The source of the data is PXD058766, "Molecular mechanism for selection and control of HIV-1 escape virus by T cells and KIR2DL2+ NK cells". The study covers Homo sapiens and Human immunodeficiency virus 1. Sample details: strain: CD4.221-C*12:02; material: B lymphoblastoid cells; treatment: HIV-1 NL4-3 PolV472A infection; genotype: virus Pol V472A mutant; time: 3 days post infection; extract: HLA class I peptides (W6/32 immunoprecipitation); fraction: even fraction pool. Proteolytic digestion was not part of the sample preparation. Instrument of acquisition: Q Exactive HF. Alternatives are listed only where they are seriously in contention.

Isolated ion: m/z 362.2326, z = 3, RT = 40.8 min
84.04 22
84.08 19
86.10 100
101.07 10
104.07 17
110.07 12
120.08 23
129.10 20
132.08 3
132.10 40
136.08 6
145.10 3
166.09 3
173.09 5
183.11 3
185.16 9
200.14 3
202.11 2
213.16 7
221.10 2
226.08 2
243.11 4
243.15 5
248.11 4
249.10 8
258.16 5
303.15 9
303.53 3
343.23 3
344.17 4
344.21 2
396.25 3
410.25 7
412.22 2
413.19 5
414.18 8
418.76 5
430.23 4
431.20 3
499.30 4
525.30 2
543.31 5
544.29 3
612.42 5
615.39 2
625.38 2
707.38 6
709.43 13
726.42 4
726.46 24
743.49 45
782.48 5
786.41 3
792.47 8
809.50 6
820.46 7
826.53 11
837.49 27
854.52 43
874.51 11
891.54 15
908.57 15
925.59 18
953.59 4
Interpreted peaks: 132.10 [y1] | 612.42 [b5] | 726.46 [b6] | 854.52 [b7] | 953.59 [b8] | 213.16 [y2-H2O] | 709.43 [b6-NH3] | 837.49 [b7-NH3] | 418.76 [b7-H2O^2+] | 826.53 [a7] | 925.59 [a8] | 84.04 [Q-NH3 immonium] | 84.08 [K-NH3 immonium] | 86.10 [L/I immonium] | 101.07 [Q immonium]
Possible sequences:
- KTRLINQVL (prob. 98%)
Theoretical neutral mass: 1083.6764 Da | Matched intensity: 51% | Backbone bonds with an ion: 4 of 8 | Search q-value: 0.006 | Protein: Short coiled-coil protein (SCOC, Q9UIL1) | Precursor neutral mass: 1083.676 Da | Residues whose order the peaks leave open: K1-I5
Another precursor seems to contribute: TAKEIIQHF/3 at m/z 362.87, with 166.09 [y1] | 173.09 [b2] | 303.15 [y2] | 430.23 [b4] | 431.20 [y3] | 543.31 [b5] | 544.29 [y4] | 786.41 [y6]